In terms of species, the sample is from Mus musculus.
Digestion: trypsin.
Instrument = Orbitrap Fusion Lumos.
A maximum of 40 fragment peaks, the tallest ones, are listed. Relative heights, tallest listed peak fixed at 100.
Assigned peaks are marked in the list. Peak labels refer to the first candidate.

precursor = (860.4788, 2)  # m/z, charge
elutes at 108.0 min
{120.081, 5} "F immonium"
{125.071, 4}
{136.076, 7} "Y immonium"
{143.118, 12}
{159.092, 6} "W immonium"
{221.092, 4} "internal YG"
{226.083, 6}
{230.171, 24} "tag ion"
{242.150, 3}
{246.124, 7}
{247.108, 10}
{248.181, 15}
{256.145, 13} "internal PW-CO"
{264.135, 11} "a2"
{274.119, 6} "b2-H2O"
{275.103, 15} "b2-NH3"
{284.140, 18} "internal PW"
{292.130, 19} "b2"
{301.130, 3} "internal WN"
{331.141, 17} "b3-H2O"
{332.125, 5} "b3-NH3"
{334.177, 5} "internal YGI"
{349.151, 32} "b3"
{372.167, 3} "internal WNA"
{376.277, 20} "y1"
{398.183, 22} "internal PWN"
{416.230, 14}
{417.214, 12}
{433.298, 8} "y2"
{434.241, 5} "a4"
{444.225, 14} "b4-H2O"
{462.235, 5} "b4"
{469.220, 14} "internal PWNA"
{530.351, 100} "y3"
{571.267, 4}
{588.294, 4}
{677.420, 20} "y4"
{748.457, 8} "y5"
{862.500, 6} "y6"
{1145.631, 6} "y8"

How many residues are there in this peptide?
It has 13 residues.

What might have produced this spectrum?
1) QYGIIPWNAFPGK[TMT6plex], probability 99%

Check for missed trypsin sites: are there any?
No.

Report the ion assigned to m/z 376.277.
Peak m/z 376.277 -> y1: the last residue (K), charge 1+.

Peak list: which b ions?
b2, b3 and b4.

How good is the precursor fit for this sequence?
By calculation the m/z is 860.4746, which means an error of +4.8 ppm.